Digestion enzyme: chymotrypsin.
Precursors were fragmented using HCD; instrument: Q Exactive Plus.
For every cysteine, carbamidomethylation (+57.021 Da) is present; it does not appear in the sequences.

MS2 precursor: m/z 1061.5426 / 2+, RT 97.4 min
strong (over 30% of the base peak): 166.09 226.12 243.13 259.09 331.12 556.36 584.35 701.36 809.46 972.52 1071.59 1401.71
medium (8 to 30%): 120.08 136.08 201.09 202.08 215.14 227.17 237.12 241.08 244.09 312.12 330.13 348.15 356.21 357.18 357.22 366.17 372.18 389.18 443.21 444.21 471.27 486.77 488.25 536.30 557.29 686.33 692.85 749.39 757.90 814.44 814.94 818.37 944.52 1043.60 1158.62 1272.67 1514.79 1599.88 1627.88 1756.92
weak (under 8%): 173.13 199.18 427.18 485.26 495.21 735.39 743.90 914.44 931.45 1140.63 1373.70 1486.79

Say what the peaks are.
166.09 = y1 +F, 237.12 = y2 +A, 366.17 = y3 +E, 495.21 = y4 +E, 357.22 = b3 +TVR, 471.27 = b4 +N, 584.35 = b5 +L, 809.46 = b7 +PQ, 972.52 = b8 +Y, 1071.59 = b9 +V, 536.30 = b9^2+, 1158.62 = b10 +S, 1272.67 = b11 +N, 1401.71 = b12 +E, 701.36 = b12^2+, 1514.79 = b13 +L, 757.90 = b13^2+, 1627.88 = b14 +L, 814.44 = b14^2+, 1756.92 = b15 +E, 348.15 = y3-18, 692.85 = b12-17^2+, 749.39 = b13-17^2+, 173.13 = a2, 556.36 = a5, 944.52 = a8, 1043.60 = a9, 1486.79 = a13, 1599.88 = a14, 199.18 = internal LL-28, 201.09 = internal EA, 202.08 = internal SN, 215.14 = internal EL-28, 226.12 = internal PQ, 227.17 = internal LL, 241.08 = internal EE-18, 243.13 = internal EL, 244.09 = internal NE, 259.09 = internal EE, 312.12 = internal EEA-18, 330.13 = internal EEA, 331.12 = internal SNE, 356.21 = internal ELL, 357.18 = internal NEL, 372.18 = internal LEE, 389.18 = internal PQY, 443.21 = internal LEEA, 444.21 = internal SNEL, 485.26 = internal ELLE, 488.25 = internal PQYV, 120.08 = imm F, 136.08 = imm Y, 814.94 = b14^2+ isotope

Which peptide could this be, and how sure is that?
{"TVRNLPQYVSNELLEEAF": "firm, 99%"}

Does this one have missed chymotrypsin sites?
Yes: after Y8, L13 and L14 (3 in all).

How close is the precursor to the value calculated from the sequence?
Expected m/z 1061.5444; deviation -1.7 ppm.

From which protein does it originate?
Non-POU domain-containing octamer-binding protein (NONO, Q15233), residues 151 to 168.